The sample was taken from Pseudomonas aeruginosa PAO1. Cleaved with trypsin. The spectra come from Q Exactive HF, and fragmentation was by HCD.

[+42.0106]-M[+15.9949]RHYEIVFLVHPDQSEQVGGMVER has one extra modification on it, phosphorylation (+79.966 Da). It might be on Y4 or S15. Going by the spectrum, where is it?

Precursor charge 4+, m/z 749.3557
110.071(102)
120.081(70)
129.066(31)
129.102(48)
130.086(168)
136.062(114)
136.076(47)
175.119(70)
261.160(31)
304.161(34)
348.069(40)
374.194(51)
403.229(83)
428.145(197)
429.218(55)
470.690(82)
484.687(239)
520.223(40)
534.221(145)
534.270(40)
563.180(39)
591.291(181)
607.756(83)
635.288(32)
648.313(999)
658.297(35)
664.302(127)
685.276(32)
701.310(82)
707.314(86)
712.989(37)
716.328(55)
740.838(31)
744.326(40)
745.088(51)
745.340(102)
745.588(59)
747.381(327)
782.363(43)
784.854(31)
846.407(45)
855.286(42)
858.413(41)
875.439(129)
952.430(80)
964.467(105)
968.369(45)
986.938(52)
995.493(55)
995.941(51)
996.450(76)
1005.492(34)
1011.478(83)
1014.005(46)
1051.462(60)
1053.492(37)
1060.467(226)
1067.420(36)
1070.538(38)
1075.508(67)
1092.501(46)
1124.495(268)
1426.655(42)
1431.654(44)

Modification at Y4 explains b5^2+ at 428.145, b6^2+ at 484.687 and b7^2+ at 534.221; modification at S15 does not. Y4 is the site: [+42.0106]-M[+15.9949]RHY[+79.9663]EIVFLVHPDQSEQVGGMVER.

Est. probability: 0.85
Fragment assignments: 175.119 = y1, 304.161 = y2, 403.229 = y3, 534.270 = y4, 591.291 = y5, 648.313 = y6, 747.381 = y7, 374.194 = y7^2+, 875.439 = y8, 1431.654 = y13, 716.328 = y13^2+, 784.854 = y14^2+, 964.467 = y17^2+, 1014.005 = y18^2+, 1070.538 = y19^2+, 855.286 = b5, 428.145 = b5^2+, 968.369 = b6, 484.687 = b6^2+, 534.221 = b7^2+, 607.756 = b8^2+, 664.302 = b9^2+, 1426.655 = b10, 782.363 = b11^2+, 952.430 = b14^2+, 635.288 = b14^3+, 995.941 = b15^2+, 1060.467 = b16^2+, 707.314 = b16^3+, 1124.495 = b17^2+, 858.413 = y8-17, 429.218 = y8-18^2+, 1005.492 = y18-17^2+, 986.938 = b15-18^2+, 1051.462 = b16-18^2+, 745.088 = prec-17^4+, 261.160 = int. FL, 685.276 = int. PDQSEQ, 110.071 = imm(H), 120.081 = imm(F), 136.076 = imm(Y), 745.340 = prec-17^4+ isotope, 745.588 = prec-17^4+ 2nd isotope, 996.450 = b15^2+ isotope